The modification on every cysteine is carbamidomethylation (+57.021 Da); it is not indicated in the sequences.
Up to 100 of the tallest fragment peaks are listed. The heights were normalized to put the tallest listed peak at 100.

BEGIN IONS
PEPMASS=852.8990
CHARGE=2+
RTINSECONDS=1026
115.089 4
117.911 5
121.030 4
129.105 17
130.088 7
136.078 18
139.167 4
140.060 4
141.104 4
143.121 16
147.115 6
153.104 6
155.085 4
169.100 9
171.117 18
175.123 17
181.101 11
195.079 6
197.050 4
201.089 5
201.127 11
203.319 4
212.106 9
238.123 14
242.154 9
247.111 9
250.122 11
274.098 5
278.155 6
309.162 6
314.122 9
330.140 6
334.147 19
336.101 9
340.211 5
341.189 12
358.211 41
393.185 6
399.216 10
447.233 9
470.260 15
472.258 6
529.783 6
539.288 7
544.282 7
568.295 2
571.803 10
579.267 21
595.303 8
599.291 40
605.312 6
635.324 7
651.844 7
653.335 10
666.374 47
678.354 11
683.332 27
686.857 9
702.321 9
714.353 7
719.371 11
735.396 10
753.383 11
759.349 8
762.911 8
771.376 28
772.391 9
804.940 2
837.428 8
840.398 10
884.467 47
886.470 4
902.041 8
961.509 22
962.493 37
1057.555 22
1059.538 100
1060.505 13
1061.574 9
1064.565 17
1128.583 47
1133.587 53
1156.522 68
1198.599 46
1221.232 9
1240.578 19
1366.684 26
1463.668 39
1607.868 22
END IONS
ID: GIAPAS[Phospho]PM[Oxidation]LGNAGNPNK (confidence 99%)
PTMs: phosphorylation on S6 and oxidation on M8
Chemical formula: C68H114N21O26PS
Calculated monoisotopic mass: 1703.7702 Da
Mass error: +7.8 ppm
Intensity explained: 25%
Bonds covered: 8 of 16
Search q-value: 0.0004
Protein match: MAP/microtubule affinity-regulating kinase 3 (Mark3, Q03141)
Residues: 464-480
Order not fixed by the main ion series: G1-I2, P4-M8, N11-G13, P15-N16
Labelled peaks:
884.47	y9
358.21	y3
599.29	y12-H3PO4²⁺
1463.67	y14
771.38	y8
683.33	y14-H3PO4²⁺
171.12	b2
129.11	y1-H2O
1064.57	y11-CH4SO
143.12	a2
341.19	y3-NH3
242.15	b3
714.35	y7
130.09	y1-NH3
147.12	y1
153.10	b2-H2O
472.26	y4

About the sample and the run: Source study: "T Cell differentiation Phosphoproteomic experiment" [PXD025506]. The specimen is from Mus musculus. Sample conditions: strain: D10.G4.1 T cell line; material: CD4+ T cells; time: 10 min; medium: RPMI 1640 with 10% fetal bovine serum and IL-2; extract: Fe-NTA phosphopeptide enrichment of tryptic digest. Proteins were subjected to digestion with trypsin. The instrument in this experiment was Q Exactive HF.